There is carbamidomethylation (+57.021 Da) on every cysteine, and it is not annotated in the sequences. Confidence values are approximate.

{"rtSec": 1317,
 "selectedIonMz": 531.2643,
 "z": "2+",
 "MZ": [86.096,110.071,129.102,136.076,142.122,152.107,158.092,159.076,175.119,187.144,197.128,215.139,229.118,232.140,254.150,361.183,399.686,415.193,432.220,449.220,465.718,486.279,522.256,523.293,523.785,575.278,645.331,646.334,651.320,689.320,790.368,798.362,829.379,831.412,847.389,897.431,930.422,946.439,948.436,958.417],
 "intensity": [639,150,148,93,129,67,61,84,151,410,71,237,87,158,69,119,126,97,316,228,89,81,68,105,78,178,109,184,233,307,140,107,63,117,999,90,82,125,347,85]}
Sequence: LTGTNE[Methyl]AEGR (prob. 90%)
Modifications: methylation on E6
Calculated mass: 1060.5149 Da
Mass error: -0.8 ppm
Matched intensity: 67%
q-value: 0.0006
Protein match: Succinate--CoA ligase [ADP-forming] subunit beta (sucC, A0A1P8JJ18)
Position in protein: 342-351
Observed mass: 1060.514 Da
What each peak is: immonium L/I (86.096) | y1-NH3 (158.092) | internal TG (159.076) | y1 (175.119) | a2 (187.144) | b2-H2O (197.128) | b2 (215.139) | y2 (232.140) | b3-H2O (254.150) | y3 (361.183) | y4-NH3 (415.193) | y4 (432.220) | y9-H2O²⁺ (465.718) | p-H2O²⁺ (522.256) | y5 (575.278) | y6 (689.320) | y7 (790.368) | y8-H2O (829.379) | y8 (847.389) | y9-H2O (930.422) | y9 (948.436)

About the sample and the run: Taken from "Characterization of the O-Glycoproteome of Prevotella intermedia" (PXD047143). Material from Prevotella intermedia ATCC 25611 = DSM 20706 was analysed. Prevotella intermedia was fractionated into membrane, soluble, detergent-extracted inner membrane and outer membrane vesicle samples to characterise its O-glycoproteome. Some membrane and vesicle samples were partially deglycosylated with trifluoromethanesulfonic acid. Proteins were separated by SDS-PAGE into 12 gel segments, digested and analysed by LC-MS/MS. Sample conditions: strain: ATCC 25611. The digest was prepared with trypsin. Instrument | Orbitrap Fusion Lumos.